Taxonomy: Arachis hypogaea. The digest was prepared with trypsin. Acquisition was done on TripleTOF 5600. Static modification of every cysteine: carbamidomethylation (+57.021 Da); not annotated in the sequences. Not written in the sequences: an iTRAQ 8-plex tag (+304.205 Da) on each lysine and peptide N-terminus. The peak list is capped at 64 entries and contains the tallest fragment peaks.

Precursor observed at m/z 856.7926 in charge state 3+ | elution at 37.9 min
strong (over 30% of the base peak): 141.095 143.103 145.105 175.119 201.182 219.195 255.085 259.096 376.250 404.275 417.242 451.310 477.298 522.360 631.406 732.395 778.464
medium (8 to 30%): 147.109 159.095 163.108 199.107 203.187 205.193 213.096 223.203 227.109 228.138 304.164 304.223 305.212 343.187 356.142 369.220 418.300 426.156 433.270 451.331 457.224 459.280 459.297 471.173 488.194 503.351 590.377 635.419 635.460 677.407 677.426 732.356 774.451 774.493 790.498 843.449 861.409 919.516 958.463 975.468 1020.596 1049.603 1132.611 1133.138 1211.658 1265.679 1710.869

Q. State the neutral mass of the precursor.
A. Evaluating 3 × (m/z − 1.00728) gives 2567.356 Da.

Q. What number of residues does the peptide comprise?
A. It contains 17 residues.

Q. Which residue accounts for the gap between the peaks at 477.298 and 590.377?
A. For a gap of 113.079, the match is leucine or isoleucine (L/I), with residue mass 113.084.

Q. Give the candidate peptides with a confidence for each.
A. ATISLEEIKNETVDLER
Est. probability: 99%

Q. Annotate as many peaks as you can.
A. 175.119 = y1+; 304.164 = y2+; 417.242 = y3+; 732.395 = y6+; 861.409 = y7+; 975.468 = y8+; 376.250 = b1+; 477.298 = b2+; 590.377 = b3+; 677.407 = b4+; 790.498 = b5+; 919.516 = b6+; 1133.138 = b15++; 958.463 = y8-NH3+; 459.280 = b2-H2O+; 457.224 = internal-VDLE; 305.212 = tag ion

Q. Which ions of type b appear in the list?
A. b1, b2, b3, b4, b5, b6 and b15.

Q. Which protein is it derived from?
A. Plasma membrane ATPase (Ahy_A04g020463, A0A445DHT1), residues 6 to 22.